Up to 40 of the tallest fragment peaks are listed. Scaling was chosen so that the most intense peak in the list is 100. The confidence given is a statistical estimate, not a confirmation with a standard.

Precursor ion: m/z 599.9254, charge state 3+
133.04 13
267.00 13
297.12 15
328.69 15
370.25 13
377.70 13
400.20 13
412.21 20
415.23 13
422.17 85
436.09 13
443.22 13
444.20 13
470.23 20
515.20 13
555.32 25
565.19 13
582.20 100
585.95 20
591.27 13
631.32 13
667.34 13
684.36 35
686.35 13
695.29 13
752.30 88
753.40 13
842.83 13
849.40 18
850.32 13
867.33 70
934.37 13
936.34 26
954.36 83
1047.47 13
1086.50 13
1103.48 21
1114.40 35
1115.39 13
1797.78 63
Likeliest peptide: LKQNAEC(cam)SDGLC(cam)C(cam)DK (confidence 99%)
PTMs: carbamidomethylation on C7, carbamidomethylation on C12 and carbamidomethylation on C13 | Error: +2.9 ppm | Order not fixed by the main ion series: K2-Q3, N4-A5, C13-K15
Peak labels: [(422.17, "y3 +C(cam)DK"), (582.20, "y4 +C(cam)"), (695.29, "y5 +L"), (752.30, "y6 +G"), (867.33, "y7 +D"), (954.36, "y8 +S"), (1114.40, "y9 +C(cam)"), (842.83, "y14^2+"), (370.25, "b3 +LKQ"), (555.32, "b5 +NA"), (684.36, "b6 +E"), (1103.48, "b10"), (850.32, "y7-NH3"), (936.34, "y8-H2O"), (667.34, "b6-NH3"), (436.09, "int C(cam)C(cam)D")]

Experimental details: The sample derives from Sus scrofa domesticus. Sample conditions: material: spermatozoa. Proteolysis: trypsin. Measured on TripleTOF 5600.